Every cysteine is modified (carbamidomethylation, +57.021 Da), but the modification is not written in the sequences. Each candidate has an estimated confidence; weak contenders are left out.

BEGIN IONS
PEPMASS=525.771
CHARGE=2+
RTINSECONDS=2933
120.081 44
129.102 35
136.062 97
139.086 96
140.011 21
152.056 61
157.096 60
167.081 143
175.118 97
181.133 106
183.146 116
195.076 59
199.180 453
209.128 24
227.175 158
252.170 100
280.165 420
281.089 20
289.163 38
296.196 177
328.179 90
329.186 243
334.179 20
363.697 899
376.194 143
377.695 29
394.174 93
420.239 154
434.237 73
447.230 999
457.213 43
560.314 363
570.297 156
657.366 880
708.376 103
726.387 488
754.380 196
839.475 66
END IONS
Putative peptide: LLS[Phospho]PIASNR, 99%
Chemical formula: C42H76N13O16P | Intensity explained: 72% | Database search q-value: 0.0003 | Stretches of unproven order: none
Peak labels:
447.230 → y4
363.697 → y7-H3PO4 2+
657.366 → y6
726.387 → y7-H3PO4
199.180 → a2
560.314 → y5
329.186 → y6 2+
296.196 → b3-H3PO4
227.175 → b2
420.239 → y8-H3PO4 2+
376.194 → y3
175.118 → y1
394.174 → b3
839.475 → y8-H3PO4
289.163 → y2
281.089 → LS[Phospho] internal

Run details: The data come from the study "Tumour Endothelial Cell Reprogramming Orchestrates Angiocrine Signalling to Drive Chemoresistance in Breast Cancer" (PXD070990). In terms of species, the sample is from Mus musculus. Sample conditions: strain: MMTV-PyMT tumour-derived cancer cells; material: cultured tumour epithelial cells; time: 2 days; extract: phosphopeptides (TiO2 enrichment). The digest was prepared with trypsin. The instrument was Q Exactive.